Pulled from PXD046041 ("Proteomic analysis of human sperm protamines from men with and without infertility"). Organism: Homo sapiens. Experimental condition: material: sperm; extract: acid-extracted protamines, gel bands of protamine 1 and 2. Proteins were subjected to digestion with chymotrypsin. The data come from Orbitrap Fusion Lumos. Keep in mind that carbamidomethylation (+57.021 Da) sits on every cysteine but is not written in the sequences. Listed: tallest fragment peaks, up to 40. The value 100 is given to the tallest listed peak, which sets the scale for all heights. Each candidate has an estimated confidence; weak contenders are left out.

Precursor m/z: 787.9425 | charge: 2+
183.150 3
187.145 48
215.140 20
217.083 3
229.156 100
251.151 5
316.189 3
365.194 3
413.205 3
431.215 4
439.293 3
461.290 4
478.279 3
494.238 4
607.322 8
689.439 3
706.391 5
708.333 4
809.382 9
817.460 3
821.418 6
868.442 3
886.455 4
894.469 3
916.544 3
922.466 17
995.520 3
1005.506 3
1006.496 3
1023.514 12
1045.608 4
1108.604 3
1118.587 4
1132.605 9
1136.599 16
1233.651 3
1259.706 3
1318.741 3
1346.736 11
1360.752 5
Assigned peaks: 229.156 (y(2)); 439.293 (y(4)); 689.439 (y(6)); 1045.608 (y(9)); 1259.706 (y(11)); 1360.752 (y(12)); 215.140 (b(2)); 316.189 (b(3)); 431.215 (b(4)); 886.455 (b(8)); 1023.514 (b(9)); 1136.599 (b(10)); 1233.651 (b(11)); 1346.736 (b(12)); 413.205 (b(4)-H2O); 868.442 (b(8)-H2O); 1005.506 (b(9)-H2O); 1006.496 (b(9)-NH3); 1118.587 (b(10)-H2O); 187.145 (a(2)); 995.520 (a(9)); 1108.604 (a(10)); 1318.741 (a(12)); 217.083 (int. TD); 251.151 (int. LH); 365.194 (int. NLH); 461.290 (int. LHLP); 478.279 (int. NLHL); 494.238 (int. ENLH)
Sequences that fit:
1. TLTDVENLHLPLPL	0.99
Theoretical neutral mass: 1573.8716 Da; Precursor error: -0.7 ppm; Matched intensity: 81%; Bonds covered: 9 of 13; Protein's organism: Bos taurus; Measured neutral mass: 1573.870 Da